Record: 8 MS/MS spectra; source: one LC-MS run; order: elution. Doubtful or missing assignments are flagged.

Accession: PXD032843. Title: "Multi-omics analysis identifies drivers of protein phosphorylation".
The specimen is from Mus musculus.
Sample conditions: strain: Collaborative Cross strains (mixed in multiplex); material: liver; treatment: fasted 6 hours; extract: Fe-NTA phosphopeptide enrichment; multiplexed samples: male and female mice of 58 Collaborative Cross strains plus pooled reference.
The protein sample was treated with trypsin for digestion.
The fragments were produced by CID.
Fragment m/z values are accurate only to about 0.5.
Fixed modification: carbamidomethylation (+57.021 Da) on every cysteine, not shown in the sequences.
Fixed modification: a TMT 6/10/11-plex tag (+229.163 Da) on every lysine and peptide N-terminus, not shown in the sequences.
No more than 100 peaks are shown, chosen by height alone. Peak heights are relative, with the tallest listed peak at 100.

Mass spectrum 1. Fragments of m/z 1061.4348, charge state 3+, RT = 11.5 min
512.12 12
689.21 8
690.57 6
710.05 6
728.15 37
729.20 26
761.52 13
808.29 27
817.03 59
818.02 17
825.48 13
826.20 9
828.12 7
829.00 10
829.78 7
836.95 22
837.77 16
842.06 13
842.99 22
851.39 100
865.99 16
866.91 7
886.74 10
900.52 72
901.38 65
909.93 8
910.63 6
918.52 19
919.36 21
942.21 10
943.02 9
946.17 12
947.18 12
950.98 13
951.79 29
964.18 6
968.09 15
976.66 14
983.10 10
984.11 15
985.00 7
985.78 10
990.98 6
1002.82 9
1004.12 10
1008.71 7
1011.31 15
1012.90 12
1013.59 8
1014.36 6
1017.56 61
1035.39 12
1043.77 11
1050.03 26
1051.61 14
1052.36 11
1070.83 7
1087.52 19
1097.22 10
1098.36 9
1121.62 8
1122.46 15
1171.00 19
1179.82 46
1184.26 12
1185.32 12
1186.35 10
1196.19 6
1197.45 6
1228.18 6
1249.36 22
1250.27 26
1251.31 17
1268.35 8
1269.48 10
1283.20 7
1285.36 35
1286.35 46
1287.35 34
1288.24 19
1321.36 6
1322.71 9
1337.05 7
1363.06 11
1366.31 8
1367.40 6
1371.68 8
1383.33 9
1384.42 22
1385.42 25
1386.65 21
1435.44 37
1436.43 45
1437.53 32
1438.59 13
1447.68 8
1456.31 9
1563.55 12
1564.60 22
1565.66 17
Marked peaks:
y4	512.12
y6	728.15
y12	1383.33
b4	689.21
b9	1249.36
b11	1435.44
b12	1563.55
b14(2+)	900.52
b15(2+)	950.98
b17(2+)	1051.61
y10-H3PO4	1097.22
y11-H3PO4	1184.26
y12-H3PO4	1285.36
y12-NH3	1366.31
y13-H3PO4	1384.42
b19-H3PO4(2+)	1121.62
y12-NH3 M+1	1367.40
Plausible peptides:
#1 DQSEQETSDADQHVTSNAS[+79.9663]DSESSYR (65%)
#2 DQSEQETSDADQHVTS[+79.9663]NASDSESSYR (15%)
#3 DQSEQETSDADQHVTSNASDS[+79.9663]ESSYR (5%)
#4 DQSEQETSDADQHVT[+79.9663]SNASDSESSYR (5%)
The fragments leave the site open.
Neutral mass: 3181.283 Da

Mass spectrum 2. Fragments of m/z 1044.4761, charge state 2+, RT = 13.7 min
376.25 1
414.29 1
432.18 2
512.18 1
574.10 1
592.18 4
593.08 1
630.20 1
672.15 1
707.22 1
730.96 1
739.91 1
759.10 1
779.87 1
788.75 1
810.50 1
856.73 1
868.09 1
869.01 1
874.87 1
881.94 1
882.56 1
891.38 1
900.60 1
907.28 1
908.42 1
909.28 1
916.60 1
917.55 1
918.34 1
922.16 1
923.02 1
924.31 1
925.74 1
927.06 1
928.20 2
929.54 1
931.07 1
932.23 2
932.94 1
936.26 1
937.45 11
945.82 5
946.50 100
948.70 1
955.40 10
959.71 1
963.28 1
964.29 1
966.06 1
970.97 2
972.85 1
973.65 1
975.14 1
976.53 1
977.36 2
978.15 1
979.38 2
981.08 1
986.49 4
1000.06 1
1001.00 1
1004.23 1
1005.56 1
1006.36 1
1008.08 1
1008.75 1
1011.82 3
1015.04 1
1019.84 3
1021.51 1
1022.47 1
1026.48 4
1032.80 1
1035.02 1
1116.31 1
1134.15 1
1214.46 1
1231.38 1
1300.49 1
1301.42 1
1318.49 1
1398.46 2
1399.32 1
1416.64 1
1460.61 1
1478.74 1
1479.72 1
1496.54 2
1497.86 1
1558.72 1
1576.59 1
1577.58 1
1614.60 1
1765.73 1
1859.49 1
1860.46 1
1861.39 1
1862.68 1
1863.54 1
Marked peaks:
y3	592.18
b4-H3PO4	630.20
y3 M+1	593.08
Plausible peptides:
#1 SDS[+79.9663]EEKS[+79.9663]DSEK (35%)
#2 S[+79.9663]DS[+79.9663]EEKSDSEK (20%)
#3 S[+79.9663]DSEEKS[+79.9663]DSEK (5%)
The fragments leave the site open.
Neutral mass: 2086.938 Da

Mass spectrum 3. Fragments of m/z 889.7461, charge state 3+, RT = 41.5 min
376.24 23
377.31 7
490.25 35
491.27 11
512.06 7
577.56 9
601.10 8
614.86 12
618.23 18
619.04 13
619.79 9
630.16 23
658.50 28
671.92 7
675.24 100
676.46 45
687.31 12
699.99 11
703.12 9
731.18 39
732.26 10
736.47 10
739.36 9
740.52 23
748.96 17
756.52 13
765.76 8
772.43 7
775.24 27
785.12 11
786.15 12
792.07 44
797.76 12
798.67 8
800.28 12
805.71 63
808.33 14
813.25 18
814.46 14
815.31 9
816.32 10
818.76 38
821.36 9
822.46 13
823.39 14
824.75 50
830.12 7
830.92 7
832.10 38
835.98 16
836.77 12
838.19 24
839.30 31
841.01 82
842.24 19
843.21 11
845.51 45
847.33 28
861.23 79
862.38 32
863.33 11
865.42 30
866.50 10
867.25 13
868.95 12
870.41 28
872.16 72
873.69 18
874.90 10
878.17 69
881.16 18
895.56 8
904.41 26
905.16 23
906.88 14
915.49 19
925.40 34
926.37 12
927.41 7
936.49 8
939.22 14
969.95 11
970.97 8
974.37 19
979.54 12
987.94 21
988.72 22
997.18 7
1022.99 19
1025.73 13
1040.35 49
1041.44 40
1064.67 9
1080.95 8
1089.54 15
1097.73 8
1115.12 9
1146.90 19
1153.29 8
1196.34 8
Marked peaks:
y1	376.24
y2	490.25
y3	618.23
y4	675.24
y6	925.40
y7	1040.35
y14(2+)	904.41
b4	630.16
b5	731.18
b14(2+)	872.16
b15(2+)	915.49
b18(2+)	1089.54
b10-H3PO4(2+)	614.86
b13-H3PO4(2+)	765.76
y1 M+1	377.31
y2 M+1	491.27
b5 M+1	732.26
y6 M+1	926.37
y7 M+1	1041.44
Plausible peptides:
#1 ANSQTEPDS[+79.9663]SSTLDSYGQNK (50%)
#2 ANSQTEPDSS[+79.9663]STLDSYGQNK (30%)
#3 ANSQTEPDSSS[+79.9663]TLDSYGQNK (10%)
#4 ANSQTEPDSSST[+79.9663]LDSYGQNK (5%)
The fragments leave the site open.
Source protein: Solute carrier family 2, facilitated glucose transporter member 9 (Slc2a9, Q3T9X0) | Neutral mass: 2666.216 Da

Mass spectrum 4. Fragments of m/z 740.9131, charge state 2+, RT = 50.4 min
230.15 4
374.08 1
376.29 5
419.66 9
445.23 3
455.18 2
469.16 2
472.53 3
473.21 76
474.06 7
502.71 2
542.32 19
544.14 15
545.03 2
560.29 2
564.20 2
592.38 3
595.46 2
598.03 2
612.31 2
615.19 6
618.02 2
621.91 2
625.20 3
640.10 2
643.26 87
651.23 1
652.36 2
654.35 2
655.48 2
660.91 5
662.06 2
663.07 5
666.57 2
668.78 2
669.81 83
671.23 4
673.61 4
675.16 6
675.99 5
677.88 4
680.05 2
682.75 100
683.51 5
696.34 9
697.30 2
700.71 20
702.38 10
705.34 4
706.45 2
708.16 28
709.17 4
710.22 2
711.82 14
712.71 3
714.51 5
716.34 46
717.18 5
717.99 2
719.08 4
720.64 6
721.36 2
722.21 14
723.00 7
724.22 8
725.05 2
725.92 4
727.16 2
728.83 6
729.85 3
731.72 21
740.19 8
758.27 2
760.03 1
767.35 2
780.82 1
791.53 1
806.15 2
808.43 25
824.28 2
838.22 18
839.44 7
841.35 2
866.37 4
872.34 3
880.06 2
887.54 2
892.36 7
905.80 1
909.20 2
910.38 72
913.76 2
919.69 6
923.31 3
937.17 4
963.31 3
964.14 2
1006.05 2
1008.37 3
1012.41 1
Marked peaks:
y1	376.29
y5	838.22
y5(2+)	419.66
b4	544.14
b7	841.35
y3-H3PO4	542.32
y4-NH3	724.22
b5-H2O	625.20
b6-H2O	722.21
a3	445.23
y2 or b3	473.21
b5 or y4-H3PO4	643.26
y7-H3PO4 or b8-H3PO4	910.38
precursor-H2O(2+)	731.72
b4 M+1	545.03
y4-NH3 M+1	725.05
Plausible peptides:
#1 SGVAVPTS[+79.9663]PK (95%)
Source protein: Programmed cell death protein 4 (Pdcd4, Q61823) | Neutral mass: 1479.812 Da | Residues whose order the peaks leave open: S1-A4, P6-T7, S8-P9

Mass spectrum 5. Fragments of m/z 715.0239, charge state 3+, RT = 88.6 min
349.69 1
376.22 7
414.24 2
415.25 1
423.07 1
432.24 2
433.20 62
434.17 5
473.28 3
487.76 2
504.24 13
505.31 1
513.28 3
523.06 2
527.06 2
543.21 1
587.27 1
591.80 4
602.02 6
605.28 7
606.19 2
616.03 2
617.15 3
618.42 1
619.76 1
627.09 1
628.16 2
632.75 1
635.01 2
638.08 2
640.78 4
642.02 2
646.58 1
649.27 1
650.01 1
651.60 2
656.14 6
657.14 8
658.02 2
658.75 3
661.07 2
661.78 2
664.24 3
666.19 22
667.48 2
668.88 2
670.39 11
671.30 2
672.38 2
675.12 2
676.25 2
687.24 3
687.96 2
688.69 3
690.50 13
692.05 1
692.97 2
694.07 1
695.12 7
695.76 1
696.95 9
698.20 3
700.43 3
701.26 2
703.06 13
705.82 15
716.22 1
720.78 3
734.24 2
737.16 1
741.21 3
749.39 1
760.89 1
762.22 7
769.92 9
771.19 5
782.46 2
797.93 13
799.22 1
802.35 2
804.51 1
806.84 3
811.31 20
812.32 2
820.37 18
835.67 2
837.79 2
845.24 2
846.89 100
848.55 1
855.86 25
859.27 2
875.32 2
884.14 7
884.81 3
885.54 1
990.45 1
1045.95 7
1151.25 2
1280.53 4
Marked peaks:
y1	376.22
y2	433.20
y3	504.24
y4	605.28
y5	734.24
y6(2+)	432.24
b3	513.28
b9	1280.53
b9(2+)	640.78
b10(2+)	705.82
b11(2+)	769.92
b12(2+)	820.37
b13(2+)	855.86
b9-H3PO4(2+)	591.80
b11-H3PO4(2+)	720.78
b12-H2O(2+)	811.31
b13-H2O(2+)	846.89
y2 M+1	434.17
y3 M+1	505.31
y4 M+1	606.19
Plausible peptides:
#1 IAVDLS[+79.9663]DQEEETAGK (99%)
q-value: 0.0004 | Source protein: tRNA (guanine(26)-N(2))-dimethyltransferase (Trmt1, Q3TX08) | Neutral mass: 2142.050 Da | Residues whose order the peaks leave open: I1-V3, D4-E9

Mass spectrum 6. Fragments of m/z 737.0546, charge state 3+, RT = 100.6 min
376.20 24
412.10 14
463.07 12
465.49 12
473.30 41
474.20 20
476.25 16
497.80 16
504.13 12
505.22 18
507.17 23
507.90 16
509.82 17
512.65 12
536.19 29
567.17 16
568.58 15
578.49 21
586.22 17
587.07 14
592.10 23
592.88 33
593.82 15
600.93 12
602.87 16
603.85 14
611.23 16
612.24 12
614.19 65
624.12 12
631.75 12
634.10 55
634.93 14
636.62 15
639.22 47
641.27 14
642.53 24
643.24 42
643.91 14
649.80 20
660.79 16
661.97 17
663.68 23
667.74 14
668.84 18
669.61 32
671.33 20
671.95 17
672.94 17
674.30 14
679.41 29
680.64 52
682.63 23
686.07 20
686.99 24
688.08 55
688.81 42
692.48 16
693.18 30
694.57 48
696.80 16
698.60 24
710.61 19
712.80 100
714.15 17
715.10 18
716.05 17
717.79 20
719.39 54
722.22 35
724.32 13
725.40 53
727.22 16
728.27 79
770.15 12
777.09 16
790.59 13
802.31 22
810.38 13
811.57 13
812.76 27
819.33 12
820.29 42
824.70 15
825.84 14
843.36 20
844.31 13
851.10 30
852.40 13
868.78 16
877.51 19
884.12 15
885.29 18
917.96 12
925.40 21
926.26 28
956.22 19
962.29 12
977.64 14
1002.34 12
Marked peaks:
y1	376.20
y2	473.30
y4	727.22
y6	925.40
y10(2+)	680.64
b9(2+)	643.24
Plausible peptides:
#1 SLHPWYGITPTSS[+79.9663]PK (80%)
#2 SLHPWYGITPTS[+79.9663]SPK (15%)
The fragments leave the site open.
Source protein: MICAL-like protein 1 (Micall1, Q8BGT6) | Neutral mass: 2208.142 Da

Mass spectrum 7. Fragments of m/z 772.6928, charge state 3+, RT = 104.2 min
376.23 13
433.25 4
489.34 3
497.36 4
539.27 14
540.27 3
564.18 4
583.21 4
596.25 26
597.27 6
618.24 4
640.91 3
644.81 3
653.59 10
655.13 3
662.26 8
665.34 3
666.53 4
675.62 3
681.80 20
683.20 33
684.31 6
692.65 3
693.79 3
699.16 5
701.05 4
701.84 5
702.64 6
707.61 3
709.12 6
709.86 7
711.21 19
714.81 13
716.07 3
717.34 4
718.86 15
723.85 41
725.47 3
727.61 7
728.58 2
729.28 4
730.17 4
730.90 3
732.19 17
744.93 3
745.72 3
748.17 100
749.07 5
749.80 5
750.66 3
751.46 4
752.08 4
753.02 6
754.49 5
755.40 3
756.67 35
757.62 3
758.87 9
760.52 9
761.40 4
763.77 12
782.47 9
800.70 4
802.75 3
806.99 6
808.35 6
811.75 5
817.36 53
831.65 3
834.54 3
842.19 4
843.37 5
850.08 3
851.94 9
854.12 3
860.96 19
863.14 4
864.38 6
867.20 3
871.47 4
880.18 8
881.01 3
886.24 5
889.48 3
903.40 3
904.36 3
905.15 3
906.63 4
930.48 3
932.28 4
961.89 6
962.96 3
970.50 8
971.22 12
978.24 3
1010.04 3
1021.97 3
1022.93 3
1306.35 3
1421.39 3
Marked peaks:
y1	376.23
y2	539.27
y3	596.25
y5	782.47
y12(2+)	748.17
b5	655.13
b11	1306.35
b11(2+)	653.59
b12	1421.39
b12(2+)	711.21
b14(2+)	817.36
b15(2+)	860.96
b17(2+)	971.22
y4-H2O	665.34
b12-H3PO4(2+)	662.26
b13-H3PO4(2+)	718.86
b13-H2O(2+)	758.87
b15-H2O(2+)	851.94
y4 or y11(2+)	683.20
y2 M+1	540.27
Plausible peptides:
#1 SS[+79.9663]GGGS[+79.9663]EANGLDLVSGYK (60%)
#2 S[+79.9663]SGGGS[+79.9663]EANGLDLVSGYK (30%)
#3 S[+79.9663]S[+79.9663]GGGSEANGLDLVSGYK (5%)
The fragments leave the site open.
Source protein: Tight junction protein ZO-3 (Tjp3, Q9QXY1) | Neutral mass: 2315.057 Da

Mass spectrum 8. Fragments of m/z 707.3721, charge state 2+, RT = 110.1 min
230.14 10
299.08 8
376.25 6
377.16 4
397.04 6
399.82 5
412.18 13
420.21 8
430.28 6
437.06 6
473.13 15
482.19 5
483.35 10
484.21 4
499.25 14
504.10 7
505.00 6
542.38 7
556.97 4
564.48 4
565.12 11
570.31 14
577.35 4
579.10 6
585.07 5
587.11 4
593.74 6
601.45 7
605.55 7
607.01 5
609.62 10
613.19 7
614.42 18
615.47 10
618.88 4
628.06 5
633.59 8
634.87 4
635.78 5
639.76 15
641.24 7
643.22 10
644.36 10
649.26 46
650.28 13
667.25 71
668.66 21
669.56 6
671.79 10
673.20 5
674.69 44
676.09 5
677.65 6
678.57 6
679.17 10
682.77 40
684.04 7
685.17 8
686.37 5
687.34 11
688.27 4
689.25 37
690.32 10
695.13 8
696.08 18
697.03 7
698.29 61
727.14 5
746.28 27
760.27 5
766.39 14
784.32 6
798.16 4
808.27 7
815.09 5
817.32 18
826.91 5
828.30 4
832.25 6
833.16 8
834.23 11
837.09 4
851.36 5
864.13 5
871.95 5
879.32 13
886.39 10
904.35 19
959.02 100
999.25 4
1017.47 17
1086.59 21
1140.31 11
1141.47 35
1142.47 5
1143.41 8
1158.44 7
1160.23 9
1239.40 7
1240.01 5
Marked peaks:
y3	437.06
y5	649.26
y6	746.28
y7	817.32
y8	904.35
y9	1017.47
b1	397.04
y8-H2O	886.39
b2-H3PO4	412.18
b3-H3PO4	499.25
b3-H2O	579.10
b4-H3PO4	570.31
b5-H3PO4	667.25
b6-H3PO4	766.39
b9-H3PO4	1141.47
a2	482.19
precursor-H2O(2+)	698.29
b9-H3PO4 M+1	1142.47
Plausible peptides:
#1 S[+79.9663]ISAPVIFDR (98%)
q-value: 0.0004 | Source protein: Sorting nexin-2 (Snx2, Q9CWK8) | Neutral mass: 1412.730 Da | Residues whose order the peaks leave open: V6-I7, F8-R10